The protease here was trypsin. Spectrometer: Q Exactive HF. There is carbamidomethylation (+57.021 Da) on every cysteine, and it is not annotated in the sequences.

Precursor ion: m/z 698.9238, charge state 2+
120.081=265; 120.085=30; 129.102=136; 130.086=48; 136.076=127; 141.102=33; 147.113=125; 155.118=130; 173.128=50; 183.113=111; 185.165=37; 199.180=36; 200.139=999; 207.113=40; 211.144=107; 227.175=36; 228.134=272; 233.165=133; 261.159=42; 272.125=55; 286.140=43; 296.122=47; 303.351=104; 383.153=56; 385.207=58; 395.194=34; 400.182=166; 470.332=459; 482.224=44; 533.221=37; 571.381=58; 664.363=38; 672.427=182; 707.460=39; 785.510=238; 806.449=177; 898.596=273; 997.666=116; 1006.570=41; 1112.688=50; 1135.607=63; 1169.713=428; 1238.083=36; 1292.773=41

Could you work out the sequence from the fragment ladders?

The precursor at m/z 698.9238 with charge 2+ has a neutral mass of 1395.833 Da.

In the y series, reading runs from the C-terminus and begins at water plus a proton (19.018):
y1 147.113: +128.095 = K
y(n) 470.332: +323.219 = unidentified residues
y(n) 571.381: +101.049 = T
y(n) 672.427: +101.046 = T
y(n) 785.510: +113.083 = L/I
y(n) 898.596: +113.086 = L/I
y(n) 997.666: +99.070 = V
y(n) 1112.688: +115.022 = D
y(n) 1169.713: +57.025 = G
Remaining mass between the last y ion and MH+: 227.13 = a gap that could be A + R, or L/I + N, or Q + V

For the b series, read from the N-terminus and start from a proton (1.007):
b2 228.134: +227.127 = a gap that could be A + R, or L/I + N, or Q + V
b4 400.182: +172.048 = a gap that could be D + G

From these steps alone: <gap 227.127>GDVLLTT<gap 323.219>K. L = Leu or Ile.

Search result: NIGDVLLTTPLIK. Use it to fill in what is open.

227.127: NI, 227.127 by calculation
323.219: PLI, 323.221 by calculation
Total: 1395.834 Da calculated, 1395.833 Da from the precursor.

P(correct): 99%
Identified fragments:
y(1)	147.113
y(4)	470.332
y(5)	571.381
y(6)	672.427
y(7)	785.510
y(8)	898.596
y(9)	997.666
y(10)	1112.688
y(11)	1169.713
b(2)	228.134
b(4)	400.182
y(1)-H2O	129.102
y(1)-NH3	130.086
b(4)-NH3	383.153
b(5)-NH3	482.224
a(2)	200.139
int. LL-CO	199.180
int. PL	211.144
int. LL	227.175
int. GDV	272.125
int. IGD	286.140
int. IGDV	385.207